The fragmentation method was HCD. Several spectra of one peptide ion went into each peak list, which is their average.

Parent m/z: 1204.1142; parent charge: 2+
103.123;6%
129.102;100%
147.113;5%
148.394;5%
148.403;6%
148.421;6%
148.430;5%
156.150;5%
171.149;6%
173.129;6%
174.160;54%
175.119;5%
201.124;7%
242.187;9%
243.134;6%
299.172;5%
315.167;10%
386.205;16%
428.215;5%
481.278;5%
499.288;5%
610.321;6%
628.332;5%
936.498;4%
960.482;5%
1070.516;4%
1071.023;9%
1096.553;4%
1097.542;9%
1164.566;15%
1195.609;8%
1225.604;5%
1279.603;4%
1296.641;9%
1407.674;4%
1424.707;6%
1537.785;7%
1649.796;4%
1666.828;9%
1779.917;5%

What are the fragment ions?
960.482: y8
1097.542: y9
1225.604: y10
1296.641: y11
1424.707: y12
1537.785: y13
1666.828: y14
1779.917: y15
201.124: b2
315.167: b3
386.205: b4
499.288: b5
628.332: b6
1279.603: y11-NH3
1407.674: y12-NH3
1649.796: y14-NH3
481.278: b5-H2O
610.321: b6-H2O
173.129: a2
1195.609: prec-NH3 2+
299.172: internal NAL
428.215: internal NALE

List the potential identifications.
TVNALEIELQAQHNLRDSLEN
Confidence in the match: 0.99

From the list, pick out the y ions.
y8, y9, y10, y11, y12, y13, y14 and y15.

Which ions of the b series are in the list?
b2, b3, b4, b5 and b6.

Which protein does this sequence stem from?
Keratin, type I cuticular Ha1 (KRT31, Q15323), residues 278 to 298 (other genes whose proteins hold it: 2).

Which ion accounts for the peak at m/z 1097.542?
The ion y9 gives the peak at m/z 1097.542; it corresponds to the last 9 residues (HNLRDSLEN), charge 1+.